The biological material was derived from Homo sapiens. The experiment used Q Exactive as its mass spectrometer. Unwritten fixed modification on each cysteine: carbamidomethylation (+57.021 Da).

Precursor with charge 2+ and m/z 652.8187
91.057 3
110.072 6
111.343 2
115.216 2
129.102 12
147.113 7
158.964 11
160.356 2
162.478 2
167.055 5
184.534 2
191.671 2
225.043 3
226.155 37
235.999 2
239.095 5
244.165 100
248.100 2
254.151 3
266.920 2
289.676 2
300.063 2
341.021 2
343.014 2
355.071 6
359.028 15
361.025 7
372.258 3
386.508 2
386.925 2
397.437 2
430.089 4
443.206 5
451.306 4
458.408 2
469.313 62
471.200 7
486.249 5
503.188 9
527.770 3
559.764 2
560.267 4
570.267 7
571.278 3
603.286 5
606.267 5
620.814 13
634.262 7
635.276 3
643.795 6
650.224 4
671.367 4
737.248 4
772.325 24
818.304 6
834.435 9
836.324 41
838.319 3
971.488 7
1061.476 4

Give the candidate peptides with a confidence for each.
VSM(+15.99)HYSDPKPK [99%]

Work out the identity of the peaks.
y2 244.165; y4 469.313; b7 836.324; y2-H2O 226.155; b7-CH4SO 772.325; parent-CH4SO^2 620.814; y1-H2O 129.102; internal HYSD 503.188; y7 834.435; y1 147.113; y8 971.488; b5 634.262; b4 471.200; b5-CH4SO 570.267; imm(H) 110.072; b7-H2O 818.304; y10^2 603.286; a5 606.267; y8^2 486.249; a4 443.206; b9 1061.476; y6 671.367; y4-H2O 451.306; y10-CH4SO^2 571.278; y3 372.258; y9-CH4SO^2 527.770; y9^2 559.764

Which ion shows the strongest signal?
m/z: 244.165 | Ion: y2 | Description: the last 2 residues (PK), charge 1+

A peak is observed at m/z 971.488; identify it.
The identity of the m/z 971.488 peak is y8: the last 8 residues (HYSDPKPK), charge 1+.

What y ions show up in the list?
y1, y2, y3, y4, y6, y7, y8, y9 and y10.